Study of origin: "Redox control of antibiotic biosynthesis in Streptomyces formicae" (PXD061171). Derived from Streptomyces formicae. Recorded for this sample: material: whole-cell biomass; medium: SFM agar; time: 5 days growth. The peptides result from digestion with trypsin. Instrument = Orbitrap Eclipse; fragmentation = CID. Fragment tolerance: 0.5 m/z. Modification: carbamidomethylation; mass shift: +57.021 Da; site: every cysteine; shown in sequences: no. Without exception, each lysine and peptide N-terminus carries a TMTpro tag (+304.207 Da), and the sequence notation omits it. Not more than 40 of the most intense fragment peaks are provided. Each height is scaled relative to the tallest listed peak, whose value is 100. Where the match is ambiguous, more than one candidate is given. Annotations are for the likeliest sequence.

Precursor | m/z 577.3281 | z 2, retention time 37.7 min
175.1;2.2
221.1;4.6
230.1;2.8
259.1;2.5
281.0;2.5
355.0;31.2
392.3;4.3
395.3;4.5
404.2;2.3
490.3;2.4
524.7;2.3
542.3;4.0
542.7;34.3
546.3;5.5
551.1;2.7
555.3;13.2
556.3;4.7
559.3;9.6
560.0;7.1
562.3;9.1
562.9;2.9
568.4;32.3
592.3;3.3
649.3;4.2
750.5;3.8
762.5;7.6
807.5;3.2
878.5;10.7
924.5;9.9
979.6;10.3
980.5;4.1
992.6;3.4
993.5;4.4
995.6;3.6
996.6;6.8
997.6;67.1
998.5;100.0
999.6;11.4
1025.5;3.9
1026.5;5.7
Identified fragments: 175.1 is y1, 404.2 is y4, 592.3 is y6, 762.5 is y8, 392.3 is b1, 562.3 is b3, 649.3 is b4, 750.5 is b5, 807.5 is b6, 878.5 is b7, 979.6 is b8, 259.1 is y2-17, 568.4 is precursor-18^2, 980.5 is b8 M+1
Possible sequences:
* SGLSTGATR 99%
PTMs: only the fixed ones | Formula: C41[13C]7H85N13[15N]2O17 | Monoisotopic mass: 1152.6423 Da | Intensity explained: 22% | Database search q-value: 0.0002